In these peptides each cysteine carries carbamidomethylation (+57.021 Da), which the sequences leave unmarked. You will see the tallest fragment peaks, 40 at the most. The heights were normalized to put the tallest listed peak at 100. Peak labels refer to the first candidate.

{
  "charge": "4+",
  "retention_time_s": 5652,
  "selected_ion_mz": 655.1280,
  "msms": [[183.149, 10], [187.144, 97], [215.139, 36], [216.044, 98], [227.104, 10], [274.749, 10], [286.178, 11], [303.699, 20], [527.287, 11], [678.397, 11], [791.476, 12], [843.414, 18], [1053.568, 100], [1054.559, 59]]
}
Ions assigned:
- y7, 843.41
- y9, 1053.57
- y9^2, 527.29
- b2, 215.14
- b3, 286.18
- a2, 187.14
Plausible peptides:
1. TLALTGDKTGPLIGIIPITEHLSEK, probability 0.60
Neutral mass: 2616.483 Da

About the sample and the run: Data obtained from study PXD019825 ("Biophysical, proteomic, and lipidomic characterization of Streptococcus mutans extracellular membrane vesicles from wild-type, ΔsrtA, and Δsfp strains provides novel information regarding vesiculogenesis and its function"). The biological source of the sample is Streptococcus mutans serotype C. Sample details: material: cytoplasmic membrane; medium: Terleckyj defined medium; genotype: sfp deletion. The sample was digested using trypsin. Acquired on Q Exactive HF.